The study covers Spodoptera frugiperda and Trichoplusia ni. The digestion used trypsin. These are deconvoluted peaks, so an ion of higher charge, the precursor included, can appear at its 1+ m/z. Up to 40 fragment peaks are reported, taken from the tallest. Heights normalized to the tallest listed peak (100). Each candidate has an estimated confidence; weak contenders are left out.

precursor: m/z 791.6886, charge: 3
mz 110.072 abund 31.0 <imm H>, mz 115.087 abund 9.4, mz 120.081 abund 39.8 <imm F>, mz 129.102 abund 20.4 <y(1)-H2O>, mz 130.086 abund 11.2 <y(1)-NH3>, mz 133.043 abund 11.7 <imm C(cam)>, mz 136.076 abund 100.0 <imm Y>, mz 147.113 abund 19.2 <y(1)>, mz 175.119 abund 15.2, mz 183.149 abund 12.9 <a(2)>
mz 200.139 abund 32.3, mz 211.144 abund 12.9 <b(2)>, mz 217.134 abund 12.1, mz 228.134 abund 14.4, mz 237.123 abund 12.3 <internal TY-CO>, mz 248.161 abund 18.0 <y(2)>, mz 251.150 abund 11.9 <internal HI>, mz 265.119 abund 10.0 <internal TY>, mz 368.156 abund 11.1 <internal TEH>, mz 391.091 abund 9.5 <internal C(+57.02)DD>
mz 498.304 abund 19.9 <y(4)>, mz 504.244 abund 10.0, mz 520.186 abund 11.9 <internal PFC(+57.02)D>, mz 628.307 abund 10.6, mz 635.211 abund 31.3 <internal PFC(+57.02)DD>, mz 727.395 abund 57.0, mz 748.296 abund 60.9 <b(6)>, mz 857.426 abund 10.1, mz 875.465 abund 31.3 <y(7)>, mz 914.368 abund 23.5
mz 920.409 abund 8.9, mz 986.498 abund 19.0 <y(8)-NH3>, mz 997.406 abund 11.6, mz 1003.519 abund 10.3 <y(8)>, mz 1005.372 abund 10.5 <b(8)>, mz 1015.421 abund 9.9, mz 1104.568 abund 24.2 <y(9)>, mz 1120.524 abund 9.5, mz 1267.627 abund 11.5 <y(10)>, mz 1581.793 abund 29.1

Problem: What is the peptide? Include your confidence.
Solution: LPFC(+57.02)DDPC(+57.02)TYTQFTEHITK
Match probability: 0.99

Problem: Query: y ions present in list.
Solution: y1, y2, y4, y7, y8, y9 and y10.

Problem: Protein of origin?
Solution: Prostatic acid phosphatase-like (LOC118262814, A0A2H1WH73, Spodoptera frugiperda), residues 378 to 396.

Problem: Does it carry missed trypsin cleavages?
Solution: No, none.

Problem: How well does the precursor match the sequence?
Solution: Error in ppm: -0.6 (calculated m/z 791.6890).